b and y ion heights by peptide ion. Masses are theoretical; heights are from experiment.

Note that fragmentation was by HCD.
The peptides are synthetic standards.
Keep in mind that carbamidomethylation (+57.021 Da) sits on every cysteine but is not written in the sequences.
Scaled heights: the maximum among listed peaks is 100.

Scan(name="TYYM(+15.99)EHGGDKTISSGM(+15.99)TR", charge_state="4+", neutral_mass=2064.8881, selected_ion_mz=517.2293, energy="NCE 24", productMz=np.array([265.118,284.131,421.163,434.713,454.886,471.543,480.223,497.900,498.761,546.912,567.255,599.745,601.266,613.296,654.288,655.621,681.825,746.346,767.372,819.864,868.419]), abundance=np.array([9.4,0.3,0.3,0.3,0.3,0.5,1.3,0.6,0.7,3.5,1.9,0.6,100.0,1.7,6.8,18.8,1.0,1.1,1.0,0.4,0.6]), label=["b2","y5²⁺","b6²⁺","y8²⁺","y13³⁺","b12³⁺","y4","y14³⁺","y9²⁺","y15³⁺","y5","b10²⁺","y16³⁺","y12²⁺","y6","y17³⁺","y13²⁺","y14²⁺","y7","y15²⁺","y8"])

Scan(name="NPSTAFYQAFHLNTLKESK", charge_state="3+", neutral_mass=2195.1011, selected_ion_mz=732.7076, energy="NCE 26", productMz=np.array([147.113,212.103,234.145,299.135,363.187,400.183,471.220,535.304,608.838,618.288,644.356,708.386,789.917,819.457,863.452,898.970,932.541,949.494,981.989,993.010,1041.536]), abundance=np.array([3.5,32.8,12.6,6.8,2.3,1.7,3.6,2.3,4.2,5.2,11.9,19.1,61.2,8.2,100.0,73.0,3.3,58.1,6.8,62.3,8.0]), label=["y1","b2","y2","b3","y3","b4","b5","y9²⁺","y10²⁺","b6","y11²⁺","y12²⁺","y13²⁺","y7","y14²⁺","y15²⁺","y8","y16²⁺","b17²⁺","y17²⁺","y18²⁺"])

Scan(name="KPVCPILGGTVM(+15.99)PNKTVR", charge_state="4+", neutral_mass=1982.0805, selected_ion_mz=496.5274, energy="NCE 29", productMz=np.array([175.119,226.155,243.131,291.657,325.223,348.199,357.716,375.235,404.741,430.240,431.234,480.768,485.254,500.285,531.292,559.803,582.307,588.314,635.338,644.856,695.391,714.426,808.475,861.461,879.474]), abundance=np.array([5.4,6.2,4.0,4.1,4.7,3.8,2.5,2.3,2.0,2.3,7.3,8.5,47.5,1.4,6.1,18.9,13.3,100.0,1.6,59.0,40.3,27.5,2.9,7.7,2.8]), label=["y1","b2","b4²⁺","b5²⁺","b3","b6²⁺","y6²⁺","y3","b7²⁺","y12³⁺","y7²⁺","y8²⁺","b4","y14³⁺","y9²⁺","y10²⁺","b5","y11²⁺","b12²⁺","y12²⁺","b6","y6","b7","y7","y16²⁺"])

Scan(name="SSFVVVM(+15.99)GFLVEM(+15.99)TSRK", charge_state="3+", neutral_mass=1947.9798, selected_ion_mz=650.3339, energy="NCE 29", productMz=np.array([147.113,175.071,303.214,322.140,390.246,421.208,433.724,490.266,491.294,520.277,592.311,619.345,638.329,665.828,715.363,764.897,767.372,814.431,823.402,866.440,887.965,931.481,979.524,1126.593,1183.614,1330.649,1429.718]), abundance=np.array([7.2,9.5,1.6,24.0,2.4,15.5,1.0,2.2,3.0,5.7,15.6,2.8,6.6,36.1,69.0,100.0,14.0,44.0,1.3,11.7,19.3,2.0,11.8,3.6,13.6,4.1,1.8]), label=["y1","b2","y2","b3","y3","b4","y7²⁺","y8²⁺","y4","b5","y10²⁺","b6","y5","y11²⁺","y12²⁺","y13²⁺","y6","y14²⁺","b8","y7","y15²⁺","y16²⁺","y8","y9","y10","y11","y12"])

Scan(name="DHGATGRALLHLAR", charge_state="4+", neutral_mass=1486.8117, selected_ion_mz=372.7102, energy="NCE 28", productMz=np.array([175.119,180.124,246.156,248.653,253.093,305.195,310.115,336.214,348.165,359.240,361.737,369.896,377.200,381.152,383.683,393.575,397.256,412.583,440.225,458.269,496.299,496.767,503.817,554.341,565.297,589.859,609.383,618.370,766.359,879.443,992.527]), abundance=np.array([18.4,3.8,41.0,31.4,57.8,4.1,4.8,1.4,3.0,100.0,0.8,5.4,5.6,3.0,7.4,10.3,4.1,75.5,33.8,4.2,28.0,33.3,7.4,32.4,4.4,1.3,5.3,1.9,1.7,6.5,4.5]), label=["y1","y3²⁺","y2","y4²⁺","b2","y5²⁺","b3","y9³⁺","b7²⁺","y3","y6²⁺","y10³⁺","b11³⁺","b4","b8²⁺","y11³⁺","y7²⁺","y12³⁺","b9²⁺","y13³⁺","y4","b10²⁺","y9²⁺","y10²⁺","b11²⁺","y11²⁺","y5","y12²⁺","b8","b9","b10"])

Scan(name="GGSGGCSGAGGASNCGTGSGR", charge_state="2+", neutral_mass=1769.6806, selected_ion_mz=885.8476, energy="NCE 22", productMz=np.array([175.119,232.140,316.125,319.172,376.194,476.156,477.242,534.263,563.188,620.209,691.246,694.294,728.289,748.268,756.799,785.310,805.289,808.337,828.826,876.326,895.369,963.358,966.406,1023.427,1077.401,1080.449,1151.486,1208.507,1237.432,1294.453,1295.539,1395.501,1539.555]), abundance=np.array([16.6,40.1,5.7,20.8,68.7,23.6,17.2,55.6,32.9,8.2,42.3,49.6,24.1,15.2,29.0,48.2,18.2,69.5,19.9,41.2,69.1,31.9,18.4,32.3,23.2,100.0,23.0,60.8,19.8,7.3,28.9,20.2,13.0]), label=["y1","y2","b5","y3","y4","b6","y5","y6","b7","b8","b9","y7","y16²⁺","b10","y17²⁺","y18²⁺","b11","y8","y19²⁺","b12","y9","b13","y10","y11","b14","y12","y13","y14","b15","b16","y15","b17","b19"])

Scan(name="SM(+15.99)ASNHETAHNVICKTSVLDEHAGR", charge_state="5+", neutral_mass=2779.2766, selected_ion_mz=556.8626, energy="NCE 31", productMz=np.array([175.119,220.622,232.140,235.075,285.143,303.178,306.112,342.657,399.199,399.496,440.236,448.733,492.249,495.921,541.720,542.773,569.279,606.820,612.644,670.006,684.306,686.836,743.378,797.390,983.490,1084.538]), abundance=np.array([33.4,34.9,40.5,88.2,100.0,71.4,14.7,17.0,36.9,32.4,52.2,45.8,50.9,29.4,29.2,53.6,77.1,34.4,25.6,37.3,72.0,66.4,50.4,52.7,24.2,29.5]), label=["y1","y4²⁺","y2","b2","y5²⁺","y3","b3","y6²⁺","y7²⁺","b11³⁺","y4","y8²⁺","y9²⁺","y13³⁺","b10²⁺","y10²⁺","y5","y11²⁺","y16³⁺","y18³⁺","y6","y12²⁺","y13²⁺","y7","y9","y10"])

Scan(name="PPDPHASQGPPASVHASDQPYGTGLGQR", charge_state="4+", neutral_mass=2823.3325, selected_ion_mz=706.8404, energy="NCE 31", productMz=np.array([175.119,195.113,272.629,308.148,310.140,360.199,444.204,473.283,474.749,492.730,496.239,530.305,544.251,615.289,620.291,626.291,631.352,675.326,688.374,702.321,737.358,743.855,773.873,822.388,830.379,836.906,851.437,874.903,920.950,938.932,948.490,969.477,987.459,997.988,1076.548,1191.575,1278.607,1349.644,1486.703]), abundance=np.array([15.9,2.4,4.2,3.4,27.2,24.1,10.6,10.0,26.8,4.6,3.8,38.8,5.5,10.9,4.9,11.9,21.8,10.6,100.0,8.2,4.7,17.8,5.9,7.8,5.4,5.9,29.0,7.8,12.5,49.0,56.0,14.2,6.1,14.7,15.8,6.1,16.1,15.1,4.6]), label=["y1","b2","b5²⁺","b6²⁺","b3","y3","b9²⁺","y4","y9²⁺","b10²⁺","y14³⁺","y5","b5","b6","b13²⁺","b19³⁺","y6","y13²⁺","y7","b7","y22³⁺","y14²⁺","b16²⁺","b25³⁺","b8","y16²⁺","y8","b18²⁺","y18²⁺","b19²⁺","y9","y19²⁺","b20²⁺","y20²⁺","y10","y11","y12","y13","y14"])

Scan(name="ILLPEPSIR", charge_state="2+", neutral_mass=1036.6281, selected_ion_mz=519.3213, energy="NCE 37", productMz=np.array([175.119,227.175,236.648,288.203,340.259,349.695,375.235,406.237,472.288,601.330,698.383,811.467,924.551]), abundance=np.array([9.5,69.7,3.1,1.7,1.4,18.7,1.6,1.7,82.4,8.8,100.0,21.7,4.5]), label=["y1","b2","y4²⁺","y2","b3","y6²⁺","y3","y7²⁺","y4","y5","y6","y7","y8"])